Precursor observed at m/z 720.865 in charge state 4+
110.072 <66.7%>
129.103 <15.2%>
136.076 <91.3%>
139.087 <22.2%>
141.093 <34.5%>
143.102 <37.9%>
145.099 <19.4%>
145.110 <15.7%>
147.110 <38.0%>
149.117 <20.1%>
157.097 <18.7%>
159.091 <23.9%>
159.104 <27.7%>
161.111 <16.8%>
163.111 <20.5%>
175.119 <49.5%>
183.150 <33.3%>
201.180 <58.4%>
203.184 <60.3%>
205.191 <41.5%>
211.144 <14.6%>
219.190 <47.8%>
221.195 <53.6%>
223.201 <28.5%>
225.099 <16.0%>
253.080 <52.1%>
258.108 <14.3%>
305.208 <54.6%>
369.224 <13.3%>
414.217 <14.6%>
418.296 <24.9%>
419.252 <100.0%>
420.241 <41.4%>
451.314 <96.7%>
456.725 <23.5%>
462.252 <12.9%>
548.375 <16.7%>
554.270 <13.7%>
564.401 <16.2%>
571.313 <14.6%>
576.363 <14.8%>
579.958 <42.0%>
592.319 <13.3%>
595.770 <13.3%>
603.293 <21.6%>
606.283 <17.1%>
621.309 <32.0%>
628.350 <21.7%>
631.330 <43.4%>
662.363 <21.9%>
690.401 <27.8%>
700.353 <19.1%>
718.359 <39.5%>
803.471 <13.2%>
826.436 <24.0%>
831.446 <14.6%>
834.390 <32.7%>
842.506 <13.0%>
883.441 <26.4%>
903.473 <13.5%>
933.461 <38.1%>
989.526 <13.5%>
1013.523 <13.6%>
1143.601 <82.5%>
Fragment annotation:
mz,ion
175.119,y1 +R
606.283,y4 +WNM
834.390,y6 +DL
933.461,y7 +V
1143.601,y9 +PI
903.473,y12^2 +DK[iTRAQ8plex]D
1013.523,y14^2 +GY
419.252,b1 +[iTRAQ8plex]-N
631.330,b3 +PD
718.359,b4 +S
456.725,b6^2 +HG
595.770,b8^2 +YD
579.958,b10^3 +K[iTRAQ8plex]D
621.309,y10-NH3^2
700.353,b4-H2O
110.072,H immonium
136.076,Y immonium
159.091,W immonium
Potential peptides:
#1 [iTRAQ8plex]-NPDSHGYDK[iTRAQ8plex]DPIVDLWNMR (0.99)
Molecular formula: C113[13C]14H194N34[15N]2O38S
Calculated monoisotopic mass: 2879.4486 Da
Explained intensity: 37%
Bonds covered: 12 of 18
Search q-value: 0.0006
Protein: NADH dehydrogenase [ubiquinone] 1 beta subcomplex subunit 11, mitochondrial (NDUFB11, A0A8D0MYP2)
Protein positions: 70-88
Organism: Sus scrofa
Observed mass: 2879.431 Da
Order not fixed by the main ion series: P2-D3, K9-D10, P11-I12, D14-L15, W16-M18

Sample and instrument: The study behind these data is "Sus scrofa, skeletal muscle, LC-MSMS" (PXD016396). This one is from Sus scrofa domesticus. Experimental condition: run type: fraction series; strain: Duroc x Landrace x Large White crossbred; material: longissimus dorsi skeletal muscle; multiplexed diets: control (1.31% lysine), lysine deficiency (0.83% lysine), lysine rescue, pooled reference; fraction: 14. Protease used: trypsin. Spectra from Orbitrap Fusion, fragmentation method HCD.